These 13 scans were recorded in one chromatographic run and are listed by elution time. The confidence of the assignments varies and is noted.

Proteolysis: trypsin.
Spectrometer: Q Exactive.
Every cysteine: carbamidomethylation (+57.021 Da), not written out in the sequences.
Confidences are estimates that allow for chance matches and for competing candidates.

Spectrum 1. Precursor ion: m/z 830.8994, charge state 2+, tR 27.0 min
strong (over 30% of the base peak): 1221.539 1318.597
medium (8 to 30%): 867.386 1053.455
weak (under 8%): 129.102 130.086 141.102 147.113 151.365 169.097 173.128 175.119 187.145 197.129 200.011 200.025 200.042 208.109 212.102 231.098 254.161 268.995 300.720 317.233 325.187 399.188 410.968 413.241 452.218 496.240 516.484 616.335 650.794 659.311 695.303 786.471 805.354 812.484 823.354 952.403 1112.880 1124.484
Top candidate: ITQPPATEQQN[+0.9840]SSMK
Probability correct: 0.85
Close rivals: ITQPPATEQQ[+0.9840]NSSMK (confidence 0.10)
These differ only in where the modification sits.
Formula: C68H113N19O27S
Share of listed intensity explained: 82%
Cleavages seen: 9 of 14
Order not shown by the fragments: I1-Q3, Q10-N11, S12-M14
Peak labels, taking the likeliest candidate: 147.113 is y1, 452.218 is y4, 695.303 is y6, 823.354 is y7, 952.403 is y8, 1053.455 is y9, 1124.484 is y10, 1221.539 is y11, 1318.597 is y12, 129.102 is y1-H2O, 130.086 is y1-NH3, 805.354 is y7-H2O, 650.794 is y12-H2O++, 197.129 is b2-H2O, 325.187 is b3-H2O, 187.145 is a2, 141.102 is PA-CO internal, 169.097 is PA internal, 231.098 is TE internal, 399.188 is PATE internal, 496.240 is PPATE internal

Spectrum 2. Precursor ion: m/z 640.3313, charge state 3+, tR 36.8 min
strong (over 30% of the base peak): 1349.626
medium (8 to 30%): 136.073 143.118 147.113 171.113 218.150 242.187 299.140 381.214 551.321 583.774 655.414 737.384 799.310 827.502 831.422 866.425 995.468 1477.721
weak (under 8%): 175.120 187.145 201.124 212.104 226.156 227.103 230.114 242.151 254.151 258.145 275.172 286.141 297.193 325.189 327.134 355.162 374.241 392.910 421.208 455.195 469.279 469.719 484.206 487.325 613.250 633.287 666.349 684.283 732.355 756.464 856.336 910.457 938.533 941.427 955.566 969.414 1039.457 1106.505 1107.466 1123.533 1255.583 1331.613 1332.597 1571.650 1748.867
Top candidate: VAASLKPQ[+0.9840]QEEADGIYAK
Probability correct: 0.85
Close rivals: VAASLKPQQ[+0.9840]EEADGIYAK (confidence 0.10)
These differ only in where the modification sits.
Formula: C84H135N21O30
Share of listed intensity explained: 66%
Cleavages seen: 14 of 17
Order not shown by the fragments: S4-L5, P7-Q8, G14-I15
Peak labels, taking the likeliest candidate: 147.113 is y1, 218.150 is y2, 381.214 is y3, 551.321 is y5, 666.349 is y6, 737.384 is y7, 866.425 is y8, 995.468 is y9, 1123.533 is y10, 1349.626 is y12, 1477.721 is y13, 1748.867 is y16, 910.457 is y17++, 171.113 is b2, 242.151 is b3, 201.124 is y2-NH3, 1106.505 is y10-NH3, 1331.613 is y12-H2O, 1332.597 is y12-NH3, 143.118 is a2, 212.104 is AAS-H2O internal, 226.156 is KP internal, 227.103 is PQ[+0.9840] internal, 230.114 is AAS internal, 242.187 is LK internal, 286.141 is DGI internal, 355.162 is PQ[+0.9840]Q internal, 484.206 is PQ[+0.9840]QE internal, 613.250 is PQ[+0.9840]QEE internal, 684.283 is PQ[+0.9840]QEEA internal, 136.073 is imm Y

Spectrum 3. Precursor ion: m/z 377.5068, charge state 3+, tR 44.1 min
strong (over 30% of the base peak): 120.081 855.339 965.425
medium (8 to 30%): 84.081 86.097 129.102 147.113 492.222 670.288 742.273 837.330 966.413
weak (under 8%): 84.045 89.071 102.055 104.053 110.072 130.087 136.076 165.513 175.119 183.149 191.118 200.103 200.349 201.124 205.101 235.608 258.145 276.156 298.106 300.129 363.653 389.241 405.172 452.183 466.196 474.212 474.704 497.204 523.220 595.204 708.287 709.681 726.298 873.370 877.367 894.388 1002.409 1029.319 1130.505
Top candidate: FAQIEDLEK with a calcium ion in place of two protons (+37.947 Da) (unlocalised)
Probability correct: 0.90
Peak labels: 147.113 is y1, 276.156 is y2, 389.241 is y3, 492.222 is y8++, 742.273 is b6, 129.102 is y1-H2O, 130.087 is y1-NH3, 258.145 is y2-H2O, 894.388 is y7-H2O, 965.425 is y8-H2O, 966.413 is y8-NH3, 191.118 is a2, 1130.505 is precursor, 200.103 is AQ internal, 84.045 is imm E-H2O, 84.081 is imm K-NH3, 86.097 is imm L/I, 102.055 is imm E, 120.081 is imm F

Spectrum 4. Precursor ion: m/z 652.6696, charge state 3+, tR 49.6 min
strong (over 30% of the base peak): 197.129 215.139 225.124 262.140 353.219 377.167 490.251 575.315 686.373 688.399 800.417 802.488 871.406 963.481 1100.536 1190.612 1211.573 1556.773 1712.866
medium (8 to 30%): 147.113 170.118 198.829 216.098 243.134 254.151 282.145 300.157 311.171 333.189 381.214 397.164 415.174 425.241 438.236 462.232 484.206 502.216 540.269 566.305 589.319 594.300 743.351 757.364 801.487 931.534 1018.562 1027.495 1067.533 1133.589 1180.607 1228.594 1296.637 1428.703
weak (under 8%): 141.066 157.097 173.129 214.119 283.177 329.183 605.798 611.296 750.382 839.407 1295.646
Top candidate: ELGVGASLQHYNPVIDDK isolated at M+1
Probability correct: 0.99
Formula: C86H135N23O29
Share of listed intensity explained: 61%
Cleavages seen: 15 of 17
Order not shown by the fragments: E1-L2, S7-L8
Peak labels: 147.113 is y1, 262.140 is y2, 377.167 is y3, 490.251 is y4, 589.319 is y5, 686.373 is y6, 800.417 is y7, 963.481 is y8, 1100.536 is y9, 1228.594 is y10, 1428.703 is y12, 750.382 is y13++, 1556.773 is y14, 1712.866 is y16, 243.134 is b2, 300.157 is b3, 1211.573 is y10-NH3, 605.798 is y10-H2O++, 225.124 is b2-H2O, 282.145 is b3-H2O, 381.214 is b4-H2O, 438.236 is b5-H2O, 215.139 is a2, 157.097 is GV internal, 197.129 is PV internal, 214.119 is GVG internal, 216.098 is GAS internal, 311.171 is NPV internal, 329.183 is SLQ internal, 415.174 is HYN internal, 425.241 is PVID internal, 540.269 is PVIDD internal

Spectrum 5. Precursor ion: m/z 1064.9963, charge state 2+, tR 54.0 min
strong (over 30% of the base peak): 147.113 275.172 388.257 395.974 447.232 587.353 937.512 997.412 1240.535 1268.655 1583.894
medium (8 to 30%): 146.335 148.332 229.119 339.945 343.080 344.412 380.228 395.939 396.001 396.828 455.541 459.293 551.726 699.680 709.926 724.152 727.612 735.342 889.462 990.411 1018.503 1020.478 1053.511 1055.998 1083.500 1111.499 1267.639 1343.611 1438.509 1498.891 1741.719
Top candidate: LDEDQQMHIEWDGAAIGAK isolated at M+2
Probability correct: 0.90
Formula: C91H139N25O32S
Share of listed intensity explained: 33%
Cleavages seen: 8 of 18
Order not shown by the fragments: L1-D2, E3-M7, I9-D12, G13-A14, G17-A18
Peak labels: 147.113 is y1, 275.172 is y3, 388.257 is y4, 459.293 is y5, 587.353 is y7, 1267.639 is y12, 229.119 is b2, 997.412 is b8

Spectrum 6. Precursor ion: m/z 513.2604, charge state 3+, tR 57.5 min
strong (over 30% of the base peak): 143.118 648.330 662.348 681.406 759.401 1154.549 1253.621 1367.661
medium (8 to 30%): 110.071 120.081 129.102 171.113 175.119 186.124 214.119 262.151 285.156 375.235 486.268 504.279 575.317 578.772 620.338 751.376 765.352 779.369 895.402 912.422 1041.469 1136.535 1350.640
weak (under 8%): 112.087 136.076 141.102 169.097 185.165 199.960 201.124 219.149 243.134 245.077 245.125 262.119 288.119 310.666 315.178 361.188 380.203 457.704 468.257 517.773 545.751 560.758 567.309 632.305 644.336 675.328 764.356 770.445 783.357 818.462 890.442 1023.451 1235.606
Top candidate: GLNVIEMPSAELSR plus a sodium ion in place of a proton (+21.982 Da), site not determined
Probability correct: 0.90
Peak labels: 175.119 is y1, 262.151 is y2, 375.235 is y3, 504.279 is y4, 575.317 is y5, 662.348 is y6, 759.401 is y7, 380.203 is y7++, 890.442 is y8, 1041.469 is y9, 1154.549 is y10, 1253.621 is y11, 1367.661 is y12, 171.113 is b2, 285.156 is b3, 648.330 is b6, 779.369 is b7, 245.125 is y2-NH3, 486.268 is y4-H2O, 644.336 is y6-H2O, 1023.451 is y9-H2O, 1136.535 is y10-H2O, 1235.606 is y11-H2O, 1350.640 is y12-NH3, 675.328 is y12-H2O++, 143.118 is a2, 620.338 is a6, 751.376 is a7, 186.124 is NV-CO internal, 201.124 is LS internal, 214.119 is NV internal, 243.134 is EL internal, 288.119 is SAE internal, 112.087 is imm R-NH3

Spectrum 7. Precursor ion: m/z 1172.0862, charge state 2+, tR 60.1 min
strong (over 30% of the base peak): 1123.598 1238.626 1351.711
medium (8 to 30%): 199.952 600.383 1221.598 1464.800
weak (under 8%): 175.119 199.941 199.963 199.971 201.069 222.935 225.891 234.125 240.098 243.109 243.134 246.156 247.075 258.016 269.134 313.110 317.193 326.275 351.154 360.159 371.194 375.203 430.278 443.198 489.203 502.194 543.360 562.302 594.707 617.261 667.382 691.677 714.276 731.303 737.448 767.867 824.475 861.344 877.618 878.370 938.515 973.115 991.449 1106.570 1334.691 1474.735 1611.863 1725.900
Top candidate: MDLEQNFIIN[+0.9840]GQNSHGLIAAR isolated at M+1
Probability correct: 0.90
Formula: C100H160N30O33S
Share of listed intensity explained: 90%
Cleavages seen: 18 of 20
Order not shown by the fragments: M1-D2, G11-Q12
Peak labels: 175.119 is y1, 246.156 is y2, 317.193 is y3, 430.278 is y4, 543.360 is y5, 600.383 is y6, 737.448 is y7, 824.475 is y8, 938.515 is y9, 1123.598 is y11, 562.302 is y11++, 1238.626 is y12, 1351.711 is y13, 1464.800 is y14, 1611.863 is y15, 1725.900 is y16, 247.075 is b2, 360.159 is b3, 489.203 is b4, 617.261 is b5, 731.303 is b6, 878.370 is b7, 991.449 is b8, 1106.570 is y11-NH3, 1221.598 is y12-NH3, 1334.691 is y13-NH3, 714.276 is b6-NH3, 861.344 is b7-NH3, 243.109 is QN internal, 243.134 is LE internal, 371.194 is LEQ internal, 375.203 is NFI internal

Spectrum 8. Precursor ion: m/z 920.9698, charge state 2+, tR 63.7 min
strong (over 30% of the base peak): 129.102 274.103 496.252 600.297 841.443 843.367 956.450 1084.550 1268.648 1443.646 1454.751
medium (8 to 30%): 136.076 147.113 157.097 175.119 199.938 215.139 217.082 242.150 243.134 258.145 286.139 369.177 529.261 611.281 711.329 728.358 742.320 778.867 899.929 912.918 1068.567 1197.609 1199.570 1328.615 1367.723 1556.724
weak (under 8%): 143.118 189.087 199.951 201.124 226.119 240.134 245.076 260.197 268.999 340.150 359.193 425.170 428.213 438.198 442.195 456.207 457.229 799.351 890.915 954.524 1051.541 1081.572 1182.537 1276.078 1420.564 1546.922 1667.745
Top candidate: SEGLSVAENILQAN[-17.0265]GDIK
Probability correct: 0.70
Peak labels: 147.113 is y1, 260.197 is y2, 529.261 is y5, 600.297 is y6, 728.358 is y7, 841.443 is y8, 954.524 is y9, 1068.567 is y10, 1197.609 is y11, 1268.648 is y12, 1367.723 is y13, 1454.751 is y14, 217.082 is b2, 274.103 is b3, 129.102 is y1-H2O, 711.329 is y7-NH3, 1051.541 is y10-NH3, 369.177 is b4-H2O, 456.207 is b5-H2O, 189.087 is a2, 240.134 is GLS-H2O internal, 258.145 is GLS internal, 286.139 is GDI internal, 428.213 is AENI internal

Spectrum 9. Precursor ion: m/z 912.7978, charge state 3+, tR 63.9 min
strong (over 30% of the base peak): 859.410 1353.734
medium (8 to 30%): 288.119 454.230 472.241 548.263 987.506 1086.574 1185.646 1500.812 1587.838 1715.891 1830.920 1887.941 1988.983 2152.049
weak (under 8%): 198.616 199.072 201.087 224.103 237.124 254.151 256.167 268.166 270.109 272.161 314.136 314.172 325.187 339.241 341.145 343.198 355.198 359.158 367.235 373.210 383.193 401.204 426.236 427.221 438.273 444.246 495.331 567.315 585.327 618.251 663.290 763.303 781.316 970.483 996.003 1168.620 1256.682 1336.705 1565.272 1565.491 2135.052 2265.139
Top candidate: ESALAIYTGN[+0.9840]GASFPAVVKPVDNMGAR
Probability correct: 0.98
Formula: C120H190N32O39S
Share of listed intensity explained: 91%
Cleavages seen: 18 of 26
Order not shown by the fragments: E1-A3, G11-A12, P20-V21, N23-R27
Peak labels: 548.263 is y5, 663.290 is y6, 859.410 is y8, 987.506 is y9, 1086.574 is y10, 1185.646 is y11, 1256.682 is y12, 1353.734 is y13, 1500.812 is y14, 1587.838 is y15, 1715.891 is y17, 1830.920 is y18, 1887.941 is y19, 1988.983 is y20, 2152.049 is y21, 2265.139 is y22, 288.119 is b3, 401.204 is b4, 472.241 is b5, 585.327 is b6, 970.483 is y9-NH3, 1168.620 is y11-NH3, 1336.705 is y13-NH3, 199.072 is b2-H2O, 270.109 is b3-H2O, 383.193 is b4-H2O, 454.230 is b5-H2O, 567.315 is b6-H2O, 373.210 is a4, 444.246 is a5, 254.151 is SAL-H2O internal, 256.167 is ALA internal, 268.166 is PAV internal, 272.161 is SAL internal, 343.198 is SALA internal, 367.235 is PAVV internal, 495.331 is PAVVK internal

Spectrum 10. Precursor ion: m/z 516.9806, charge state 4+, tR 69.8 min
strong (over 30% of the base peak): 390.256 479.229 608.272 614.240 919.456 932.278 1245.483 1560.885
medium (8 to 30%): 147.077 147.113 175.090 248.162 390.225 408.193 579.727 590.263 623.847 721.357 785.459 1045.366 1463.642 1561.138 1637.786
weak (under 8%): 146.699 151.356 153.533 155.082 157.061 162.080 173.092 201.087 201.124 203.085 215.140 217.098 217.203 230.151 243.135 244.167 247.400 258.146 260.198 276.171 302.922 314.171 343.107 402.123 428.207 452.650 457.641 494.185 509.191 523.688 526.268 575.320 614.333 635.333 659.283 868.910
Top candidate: SSAESSSEEILSVIEACTK and a calcium ion in place of two protons (+37.947 Da), position not fixed by the fragments
Probability correct: 0.90
Peak labels: 147.113 is y1, 248.162 is y2, 408.193 is y3, 479.229 is y4, 608.272 is y5, 721.357 is y6, 932.278 is b9, 1045.366 is b10, 1245.483 is b12, 230.151 is y2-H2O, 590.263 is y5-H2O, 157.061 is b2-H2O, 147.077 is a2, 173.092 is EA-CO internal, 201.087 is EA internal, 201.124 is LS internal, 215.140 is EI-CO internal, 243.135 is EI internal, 314.171 is IEA internal

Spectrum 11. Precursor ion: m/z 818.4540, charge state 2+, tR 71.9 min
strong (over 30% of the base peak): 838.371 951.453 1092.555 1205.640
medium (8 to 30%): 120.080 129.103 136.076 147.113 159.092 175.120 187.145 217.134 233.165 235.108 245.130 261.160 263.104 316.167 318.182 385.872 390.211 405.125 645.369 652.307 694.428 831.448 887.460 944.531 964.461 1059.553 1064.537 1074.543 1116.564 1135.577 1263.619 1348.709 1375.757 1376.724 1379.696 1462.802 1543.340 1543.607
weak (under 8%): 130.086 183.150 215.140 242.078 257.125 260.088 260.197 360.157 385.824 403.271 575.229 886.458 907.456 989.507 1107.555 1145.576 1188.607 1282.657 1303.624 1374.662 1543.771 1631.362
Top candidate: IFGILPEDEAVGLIK plus a sodium ion in place of a proton (+21.982 Da), site not determined
Probability correct: 0.90
Peak labels: 147.113 is y1, 260.197 is y2, 1092.555 is y10, 1205.640 is y11, 1375.757 is y13, 261.160 is b2, 318.182 is b3, 1263.619 is b12, 129.103 is y1-H2O, 130.086 is y1-NH3, 1074.543 is y10-H2O, 233.165 is a2, 120.080 is imm F

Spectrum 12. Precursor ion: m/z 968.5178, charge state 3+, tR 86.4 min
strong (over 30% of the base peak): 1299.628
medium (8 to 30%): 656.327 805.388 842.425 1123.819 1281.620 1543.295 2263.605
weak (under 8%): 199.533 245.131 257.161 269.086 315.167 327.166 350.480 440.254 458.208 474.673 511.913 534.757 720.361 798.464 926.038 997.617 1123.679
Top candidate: IGSSLPVILGVSFAYVPTMQSVASTYSK isolated at M+1
Probability correct: 0.60
Peak labels: 656.327 is y6, 842.425 is y8, 1299.628 is y12, 1123.679 is b12, 1281.620 is y12-H2O, 327.166 is b4-H2O, 440.254 is b5-H2O, 315.167 is QSV internal, 458.208 is PTMQ internal

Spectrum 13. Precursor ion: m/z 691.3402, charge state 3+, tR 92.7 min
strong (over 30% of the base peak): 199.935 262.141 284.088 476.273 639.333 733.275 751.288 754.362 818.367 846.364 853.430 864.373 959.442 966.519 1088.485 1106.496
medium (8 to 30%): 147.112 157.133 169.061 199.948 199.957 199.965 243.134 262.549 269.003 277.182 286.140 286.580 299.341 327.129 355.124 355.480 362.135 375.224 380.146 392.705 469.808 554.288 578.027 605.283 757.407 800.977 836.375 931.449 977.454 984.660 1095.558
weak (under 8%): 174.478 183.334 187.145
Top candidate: EGDAADVAILELVDYTLDK with a sodium ion in place of a proton (+21.982 Da); the site is not settled
Probability correct: 0.90
Peak labels: 147.112 is y1, 262.141 is y2, 375.224 is y3, 476.273 is y4, 639.333 is y5, 754.362 is y6, 853.430 is y7, 966.519 is y8, 1095.558 is y9, 751.288 is b8, 864.373 is b9, 977.454 is b10, 1106.496 is b11, 733.275 is b8-H2O, 846.364 is b9-H2O, 959.442 is b10-H2O, 1088.485 is b11-H2O, 836.375 is a9, 243.134 is LE internal, 286.140 is ADV internal, 362.135 is DYT-H2O internal, 380.146 is DYT internal